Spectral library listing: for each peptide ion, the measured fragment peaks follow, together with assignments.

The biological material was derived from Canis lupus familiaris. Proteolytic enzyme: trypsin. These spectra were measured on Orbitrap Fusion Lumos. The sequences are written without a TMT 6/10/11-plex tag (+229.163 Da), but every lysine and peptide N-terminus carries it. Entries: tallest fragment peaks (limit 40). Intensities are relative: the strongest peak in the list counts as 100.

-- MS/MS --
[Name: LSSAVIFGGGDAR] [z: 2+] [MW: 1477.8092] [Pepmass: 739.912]
Product m/z	rel. int.	Ion
1323.712	26
1320.698	14
1310.220	8
1306.682	13
1249.663	10
1233.663	20	b11
1223.790	10
1136.570	45	y12
1049.545	10	y11
913.671	8
891.467	16	y9
800.508	33	b6
792.395	12	y8
730.909	10	parent-H2O++
687.424	61	b5
679.313	9	y7
662.288	10	y7-NH3
659.429	11	a5
588.355	43	b4
573.461	8
560.362	12	a4
517.317	14	b3
473.327	13
407.134	8
402.293	8	a2
376.276	21
343.254	27	b1
315.259	20	a1
248.181	8
246.156	98	y2
246.144	8
232.140	9
231.292	7
230.170	100	tag ion
206.305	7
200.490	7
175.119	20	y1
158.092	7	y1-NH3
120.081	9	immonium F
110.071	15
ID confidence: 0.99

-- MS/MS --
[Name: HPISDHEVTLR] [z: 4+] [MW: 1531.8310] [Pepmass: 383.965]
Product m/z	rel. int.	Ion
956.481	9	y8
779.427	23	b5
754.419	10	y6
717.417	10
617.363	24	y5
599.353	7	y5-H2O
515.304	13
499.342	9
488.319	32	y4
458.281	8
435.744	8
413.202	8	int. PISD
390.218	9	b5++
389.250	31	y3
377.713	12	y6++
376.276	22
367.229	68	b1
342.218	11
340.126	6	int. SDH
339.234	94	a1
313.207	22
288.203	6	y2
275.189	35
271.176	12	y2-NH3
261.637	10
230.170	100	tag ion
225.098	8
221.160	16
211.144	6	int. PI
201.123	8	int. IS
187.144	18
183.149	28	int. PI-CO
183.113	6	int. IS-H2O
175.156	6
175.119	35	y1
173.149	16
158.092	8	y1-NH3
147.971	56
110.071	54	immonium H
102.055	10	immonium E
ID confidence: 0.99

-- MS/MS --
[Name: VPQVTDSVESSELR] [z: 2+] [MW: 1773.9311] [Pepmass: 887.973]
Product m/z	rel. int.	Ion
1620.812	6
1619.833	10
1446.710	100	y13
1437.813	6
1428.708	6	y13-H2O
1349.663	7	y12
1332.631	7	y12-NH3
1221.601	15	y11
1209.511	6
1122.529	18	y10
1021.479	9	y9
906.454	38	y8
903.238	5
591.310	17	y5
541.262	9	int. PQVTD
329.238	49	b1
325.187	5	int. PQV
306.542	4
301.244	57	a1
288.203	13	y2
251.587	4
230.170	88	tag ion
226.118	15	int. PQ
218.550	4
198.124	4	int. PQ-CO
186.562	4
186.153	5
175.119	13	y1
174.261	4
173.149	9
172.316	4
105.724	3
104.423	2
100.964	2
ID confidence: 0.99